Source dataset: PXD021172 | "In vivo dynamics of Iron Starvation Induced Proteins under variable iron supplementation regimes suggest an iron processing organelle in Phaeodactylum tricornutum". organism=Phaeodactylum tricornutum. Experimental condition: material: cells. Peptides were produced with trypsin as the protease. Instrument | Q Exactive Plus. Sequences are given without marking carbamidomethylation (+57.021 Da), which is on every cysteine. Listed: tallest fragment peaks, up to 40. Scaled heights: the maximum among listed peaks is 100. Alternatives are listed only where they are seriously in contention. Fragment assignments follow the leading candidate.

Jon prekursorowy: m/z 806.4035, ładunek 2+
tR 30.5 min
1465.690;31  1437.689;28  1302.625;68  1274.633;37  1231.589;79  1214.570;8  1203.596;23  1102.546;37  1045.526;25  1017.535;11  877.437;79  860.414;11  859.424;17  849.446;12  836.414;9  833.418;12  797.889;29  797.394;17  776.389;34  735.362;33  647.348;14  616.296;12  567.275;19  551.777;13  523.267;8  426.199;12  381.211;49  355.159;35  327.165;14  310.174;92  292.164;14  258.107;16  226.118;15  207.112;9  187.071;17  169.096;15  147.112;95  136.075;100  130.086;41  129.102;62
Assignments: 129.102 (y1-H2O); 130.086 (y1-NH3); 136.075 (imm. Y); 147.112 (y1); 169.096 (int. PA); 187.071 (int. GE); 226.118 (int. PAG); 258.107 (int. AGE); 292.164 (y2-H2O); 310.174 (y2); 327.165 (int. TPAG); 355.159 (int. PAGE); 381.211 (y3); 426.199 (int. PAGEA); 523.267 (b9 2+); 551.777 (b10 2+); 567.275 (y5); 616.296 (b11 2+); 647.348 (b5); 735.362 (y7); 776.389 (b6); 797.394 (p-H2O 2+); 797.889 (p-NH3 2+); 836.414 (y8); 849.446 (a7); 859.424 (b7-H2O); 860.414 (b7-NH3); 877.437 (b7); 1017.535 (a9); 1045.526 (b9); 1102.546 (b10); 1203.596 (a11); 1214.570 (b11-NH3); 1231.589 (b11); 1274.633 (a12); 1302.625 (b12); 1437.689 (y13-H2O); 1465.690 (b13)
Proposed sequence: RLFTEETPAGEAYK
How sure: almost certain
Explained intensity: 98%
Backbone bonds with an ion: 8 of 13
Protein match: ferredoxin--NADP(+) reductase (PHATRDRAFT_23717, B7GCT8)
Residues: 209-222
Neutral mass: 1610.792 Da